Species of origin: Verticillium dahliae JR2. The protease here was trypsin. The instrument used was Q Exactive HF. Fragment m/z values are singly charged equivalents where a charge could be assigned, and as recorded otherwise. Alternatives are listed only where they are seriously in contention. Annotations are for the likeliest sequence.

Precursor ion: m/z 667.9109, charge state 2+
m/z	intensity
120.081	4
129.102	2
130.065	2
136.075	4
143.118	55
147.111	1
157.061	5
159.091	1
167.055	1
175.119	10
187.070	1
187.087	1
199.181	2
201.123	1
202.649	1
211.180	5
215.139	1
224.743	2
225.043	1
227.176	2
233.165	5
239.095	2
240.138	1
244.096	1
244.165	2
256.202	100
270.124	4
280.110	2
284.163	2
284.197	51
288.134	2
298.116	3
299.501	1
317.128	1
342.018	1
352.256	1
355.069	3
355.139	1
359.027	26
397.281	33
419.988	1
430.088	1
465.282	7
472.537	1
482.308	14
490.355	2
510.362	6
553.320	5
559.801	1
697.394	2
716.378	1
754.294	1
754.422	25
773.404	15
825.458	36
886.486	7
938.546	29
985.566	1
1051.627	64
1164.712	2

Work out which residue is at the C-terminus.
The residue is arginine (R).

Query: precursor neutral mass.
1333.807 Da, the result of (m/z minus 1.00728) times 2.

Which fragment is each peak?
y1: 175.119
y4: 482.308
y6: 697.394
y7: 754.422
y8: 825.458
y9: 938.546
y10: 1051.627
y11: 1164.712
b2: 284.197
b3: 397.281
b4: 510.362
y4-NH3: 465.282
a1: 143.118
a2: 256.202
internal IL-CO: 199.181
internal IL: 227.176

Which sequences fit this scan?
{"(+57.02)-LILIAGNTPPLR": "fairly high, 85%"}

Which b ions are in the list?
b2, b3 and b4.

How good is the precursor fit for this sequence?
We calculate m/z 667.9114, so the error is -0.7 ppm.